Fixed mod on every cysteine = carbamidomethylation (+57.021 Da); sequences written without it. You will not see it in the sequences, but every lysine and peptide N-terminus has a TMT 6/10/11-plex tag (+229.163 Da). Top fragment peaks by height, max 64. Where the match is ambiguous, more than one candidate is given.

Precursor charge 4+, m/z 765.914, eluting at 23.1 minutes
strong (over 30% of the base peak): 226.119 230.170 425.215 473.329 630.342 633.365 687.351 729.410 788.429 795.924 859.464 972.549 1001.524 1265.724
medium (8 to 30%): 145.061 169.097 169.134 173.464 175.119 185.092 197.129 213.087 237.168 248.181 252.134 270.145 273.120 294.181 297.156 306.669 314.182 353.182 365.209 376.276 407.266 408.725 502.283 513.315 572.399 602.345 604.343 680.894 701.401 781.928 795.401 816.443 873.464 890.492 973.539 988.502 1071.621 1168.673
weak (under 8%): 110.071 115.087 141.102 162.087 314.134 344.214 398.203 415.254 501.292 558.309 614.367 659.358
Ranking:
1. NASQVSGQPATTPQAQPPVIASSTPLQR | 99%
Mods: only the fixed ones; Elemental formula: C128[13C]4H219N38[15N]O44; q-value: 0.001; From protein: MIF4G domain-containing protein (CTHT_0071550, G0SFP0); Position in protein: 515-542; Species: Chaetomium thermophilum; Order not fixed by the main ion series: P9-Q16, P25-Q27
Fragment ions: 175.119 y1; 513.315 y4; 614.367 y5; 701.401 y6; 788.429 y7; 859.464 y8; 972.549 y9; 1071.621 y10; 1168.673 y11; 1265.724 y12; 633.365 y12 2+; 344.214 b1; 415.254 b2; 502.283 b3; 630.342 b4; 729.410 b5; 816.443 b6; 873.464 b7; 1001.524 b8; 602.345 a4; 141.102 int. PA-CO; 145.061 int. SG; 169.097 int. PA; 169.134 int. PV-CO; 197.129 int. PV; 226.119 int. QP; 252.134 int. PAT-H2O; 270.145 int. PAT; 273.120 int. SGQ; 294.181 int. PPV; 297.156 int. QPA; 398.203 int. QPAT; 407.266 int. PPVI; 425.215 int. PQAQ; 230.170 cleaved tag

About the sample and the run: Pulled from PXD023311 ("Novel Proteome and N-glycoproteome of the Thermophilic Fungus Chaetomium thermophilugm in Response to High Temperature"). The sample was sourced from Thermochaetoides thermophila. Digestion enzyme: trypsin. These are HCD spectra acquired on Q Exactive Plus.